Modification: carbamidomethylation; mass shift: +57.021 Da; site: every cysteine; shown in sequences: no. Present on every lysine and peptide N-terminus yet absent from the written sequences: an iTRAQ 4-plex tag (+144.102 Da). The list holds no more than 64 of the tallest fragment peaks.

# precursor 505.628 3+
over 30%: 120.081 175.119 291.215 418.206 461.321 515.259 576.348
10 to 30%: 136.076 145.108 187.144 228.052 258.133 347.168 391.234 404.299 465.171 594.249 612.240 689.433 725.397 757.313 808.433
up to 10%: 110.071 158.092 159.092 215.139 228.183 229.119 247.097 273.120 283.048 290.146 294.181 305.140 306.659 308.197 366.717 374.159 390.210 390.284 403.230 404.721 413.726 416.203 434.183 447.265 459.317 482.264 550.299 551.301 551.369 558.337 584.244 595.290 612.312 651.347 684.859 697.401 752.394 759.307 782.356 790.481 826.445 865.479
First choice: SDAPPLTLDGIK
Chance of being right: 0.99
PTMs: only the fixed ones
Molecular formula: C62[13C]6H115N15[15N]2O21
Calculated mass: 1513.8595 Da
Explained intensity: 56%
Bonds covered: 10 of 11
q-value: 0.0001
Source protein: Acyl carrier protein, mitochondrial (Ndufab1, Q9CR21)
Location: 69-80
Protein's organism: Mus musculus
Precursor neutral mass: 1513.862 Da
Peptide ends: one end was not made by the enzyme
Order taken from the database: S1-D2
What each peak is:
ion	m/z
b3	418.206
y1	291.215
y3	461.321
y4	576.348
b4	515.259
internal-LT-28	187.144
b6	725.397
y2	404.299
b7-18	808.433
b2	347.168
cleaved tag	145.108
y5	689.433
y6	790.481
internal-LT	215.139
y4-18	558.337
a6	697.401
internal-LD	229.119
b5	612.312
internal-PPL	308.197
b7	826.445
a3	390.210

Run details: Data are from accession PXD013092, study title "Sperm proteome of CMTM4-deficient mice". Biological source: Mus musculus. Sample details: material: sperm; itraq mix: Cmtm4 knockout and wild type. Cleaved with trypsin. Measurements were performed with Q Exactive as the instrument.